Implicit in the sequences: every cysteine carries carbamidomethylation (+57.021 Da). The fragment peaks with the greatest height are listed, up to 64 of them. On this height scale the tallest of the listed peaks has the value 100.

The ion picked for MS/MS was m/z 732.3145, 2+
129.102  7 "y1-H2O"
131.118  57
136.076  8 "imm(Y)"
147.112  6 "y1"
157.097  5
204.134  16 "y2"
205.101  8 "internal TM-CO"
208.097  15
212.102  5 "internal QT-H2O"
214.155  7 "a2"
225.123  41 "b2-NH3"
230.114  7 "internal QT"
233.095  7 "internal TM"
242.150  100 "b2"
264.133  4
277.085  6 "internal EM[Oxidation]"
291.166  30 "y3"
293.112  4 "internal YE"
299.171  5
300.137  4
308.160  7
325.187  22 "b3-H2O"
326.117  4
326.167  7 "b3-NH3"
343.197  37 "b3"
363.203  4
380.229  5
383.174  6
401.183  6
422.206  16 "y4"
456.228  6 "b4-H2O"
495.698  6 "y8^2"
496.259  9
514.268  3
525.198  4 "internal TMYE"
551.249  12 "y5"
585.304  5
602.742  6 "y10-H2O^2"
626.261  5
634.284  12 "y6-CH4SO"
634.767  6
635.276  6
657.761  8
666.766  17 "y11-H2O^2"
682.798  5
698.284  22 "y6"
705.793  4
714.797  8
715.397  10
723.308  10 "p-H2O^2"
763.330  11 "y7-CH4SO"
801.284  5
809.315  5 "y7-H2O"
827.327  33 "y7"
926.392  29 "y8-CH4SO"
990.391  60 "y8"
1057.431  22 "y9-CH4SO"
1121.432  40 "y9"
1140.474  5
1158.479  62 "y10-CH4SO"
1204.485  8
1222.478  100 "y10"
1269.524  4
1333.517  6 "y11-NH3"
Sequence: LQTMYEM[Oxidation]EMSGK
P(correct): 0.99
Mods: oxidation on M7
Molecular formula: C60H98N14O22S3
Backbone bonds with an ion: 10 of 11
Measured neutral mass: 1462.614 Da

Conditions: Sample from Homo sapiens. The proteins underwent trypsin digestion. Fragmentation was done with HCD.